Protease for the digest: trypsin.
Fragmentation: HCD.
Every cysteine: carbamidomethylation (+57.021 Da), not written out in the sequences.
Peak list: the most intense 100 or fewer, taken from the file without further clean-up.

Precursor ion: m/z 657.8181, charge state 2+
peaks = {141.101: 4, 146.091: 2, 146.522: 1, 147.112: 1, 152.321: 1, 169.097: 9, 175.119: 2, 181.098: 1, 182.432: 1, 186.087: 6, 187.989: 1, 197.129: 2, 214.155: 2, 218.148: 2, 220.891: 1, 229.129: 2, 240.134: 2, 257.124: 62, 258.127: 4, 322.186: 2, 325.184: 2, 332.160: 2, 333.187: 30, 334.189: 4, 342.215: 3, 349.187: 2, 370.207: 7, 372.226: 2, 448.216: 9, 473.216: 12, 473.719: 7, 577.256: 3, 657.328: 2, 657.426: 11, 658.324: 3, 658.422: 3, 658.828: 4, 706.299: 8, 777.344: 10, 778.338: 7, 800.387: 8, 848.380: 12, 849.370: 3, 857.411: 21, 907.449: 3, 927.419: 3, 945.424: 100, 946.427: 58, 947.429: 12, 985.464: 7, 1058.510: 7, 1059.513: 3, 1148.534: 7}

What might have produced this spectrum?
1. AGQLPAAEEN[Deamidated]GTR (confidence 99%)

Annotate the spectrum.
| m/z | ion |
|---|---|
| 141.101 | internal-PA-28 |
| 169.097 | internal-PA |
| 175.119 | y_1 |
| 186.087 | internal-GQ |
| 229.129 | a_3 |
| 240.134 | internal-PAA |
| 257.124 | b_3 |
| 258.127 | b_3 M+1 |
| 333.187 | y_3 |
| 334.189 | y_3 M+1 |
| 342.215 | a_4 |
| 370.207 | b_4 |
| 448.216 | y_4 |
| 473.216 | y_9^2+ |
| 473.719 | y_9^2+ M+1 |
| 577.256 | y_5 |
| 706.299 | y_6 |
| 848.380 | y_8 |
| 927.419 | y_9-18 |
| 945.424 | y_9 |
| 946.427 | y_9 M+1 |
| 947.429 | y_9 M+2 |
| 1058.510 | y_10 |
| 1059.513 | y_10 M+1 |

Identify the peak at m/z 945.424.
You are looking at y_9 at m/z 945.424, which corresponds to the last 9 residues (PAAEENGTR), charge 1+.

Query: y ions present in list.
y1, y3, y4, y5, y6, y8, y9 and y10.

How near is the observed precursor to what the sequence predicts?
The deviation from the calculated m/z of 657.8179 is +0.4 ppm.

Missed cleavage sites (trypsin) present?
Zero.